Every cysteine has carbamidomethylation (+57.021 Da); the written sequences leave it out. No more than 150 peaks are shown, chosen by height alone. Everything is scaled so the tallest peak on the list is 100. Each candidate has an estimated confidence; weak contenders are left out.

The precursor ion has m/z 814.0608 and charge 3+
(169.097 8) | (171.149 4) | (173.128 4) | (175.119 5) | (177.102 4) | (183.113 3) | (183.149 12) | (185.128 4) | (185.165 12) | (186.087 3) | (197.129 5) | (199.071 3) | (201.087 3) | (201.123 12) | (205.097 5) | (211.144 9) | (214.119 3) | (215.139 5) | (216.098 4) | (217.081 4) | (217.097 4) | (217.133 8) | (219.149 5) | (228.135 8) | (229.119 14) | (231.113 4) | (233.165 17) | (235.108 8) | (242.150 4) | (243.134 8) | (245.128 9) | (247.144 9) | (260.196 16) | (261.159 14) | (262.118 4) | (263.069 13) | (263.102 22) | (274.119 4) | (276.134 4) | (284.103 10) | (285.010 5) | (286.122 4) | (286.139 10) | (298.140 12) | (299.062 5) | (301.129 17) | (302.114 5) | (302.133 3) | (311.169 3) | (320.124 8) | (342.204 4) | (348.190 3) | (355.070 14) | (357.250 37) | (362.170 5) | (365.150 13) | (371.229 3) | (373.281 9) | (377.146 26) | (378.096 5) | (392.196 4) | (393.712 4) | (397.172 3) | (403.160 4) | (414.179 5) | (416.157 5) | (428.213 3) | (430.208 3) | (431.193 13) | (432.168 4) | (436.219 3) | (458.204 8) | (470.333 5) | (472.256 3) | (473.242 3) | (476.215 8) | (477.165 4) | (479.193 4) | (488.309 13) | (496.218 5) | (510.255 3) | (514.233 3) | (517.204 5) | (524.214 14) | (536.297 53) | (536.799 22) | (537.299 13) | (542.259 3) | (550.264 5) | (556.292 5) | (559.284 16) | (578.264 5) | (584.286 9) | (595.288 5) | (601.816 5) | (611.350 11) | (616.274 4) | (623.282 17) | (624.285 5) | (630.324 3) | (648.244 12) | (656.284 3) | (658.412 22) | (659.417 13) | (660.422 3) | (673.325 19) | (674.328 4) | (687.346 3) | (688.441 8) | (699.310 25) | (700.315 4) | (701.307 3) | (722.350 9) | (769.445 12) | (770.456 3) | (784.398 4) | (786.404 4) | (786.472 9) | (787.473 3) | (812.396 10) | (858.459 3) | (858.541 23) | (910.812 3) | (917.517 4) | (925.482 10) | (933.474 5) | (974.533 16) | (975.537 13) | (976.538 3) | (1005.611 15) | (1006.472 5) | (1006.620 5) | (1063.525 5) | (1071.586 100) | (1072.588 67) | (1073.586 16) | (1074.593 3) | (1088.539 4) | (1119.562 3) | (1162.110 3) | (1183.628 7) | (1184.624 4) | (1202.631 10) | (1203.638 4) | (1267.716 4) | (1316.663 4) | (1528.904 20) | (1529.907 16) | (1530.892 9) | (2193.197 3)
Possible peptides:
- GGFDFVVTDWNMPGMQGIDLLK	0.99
Formula: C111H166N26O32S2
Intensity explained: 43%
Bonds covered: 15 of 21
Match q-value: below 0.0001
Annotation:
1071.586  y10+
1072.588  y10+ 13C
536.297  y10++
377.146  b4+
536.799  y10++ 13C
658.412  y6+
623.282  b6+
260.196  y2+
1073.586  y10+ 13C2
974.533  y9+
524.214  b5+
488.309  y4+
975.537  y9+ 13C
659.417  y6+ 13C
537.299  y10++ 13C2
769.445  y7-NH3+
1202.631  y11+
286.139  int(GID)
722.350  b7+
373.281  y3+
584.286  int(PGMQGI)
786.472  y7+
320.124  int(GFD)
595.288  a6+
414.179  int(PGMQ)
496.218  a5+
416.157  int(DWN)
601.816  y11++
624.285  b6+ 13C
517.204  int(TDWN)
362.170  int(DFV)
917.517  y8+
342.204  int(IDL)
432.168  int(WNM)
262.118  b3+
1203.638  y11+ 13C
403.160  int(TDW)
286.122  int(MPG)
1316.663  y12+
1074.593  y10+ 13C3
787.473  y7+ 13C
976.538  y9+ 13C2
660.422  y6+ 13C2

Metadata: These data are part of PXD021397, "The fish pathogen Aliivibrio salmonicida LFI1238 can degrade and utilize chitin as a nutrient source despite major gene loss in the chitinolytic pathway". Species: Aliivibrio salmonicida LFI1238. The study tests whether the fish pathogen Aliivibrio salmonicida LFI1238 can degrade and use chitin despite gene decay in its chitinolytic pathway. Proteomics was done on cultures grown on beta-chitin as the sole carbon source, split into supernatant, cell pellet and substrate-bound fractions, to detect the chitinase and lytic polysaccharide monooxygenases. Conditions of this sample: strain: LFI1238; medium: minimal medium with 1% beta-chitin as sole carbon source; time: mid-exponential phase. Digestion of the proteins employed trypsin. Data were collected with HCD fragmentation on Q Exactive.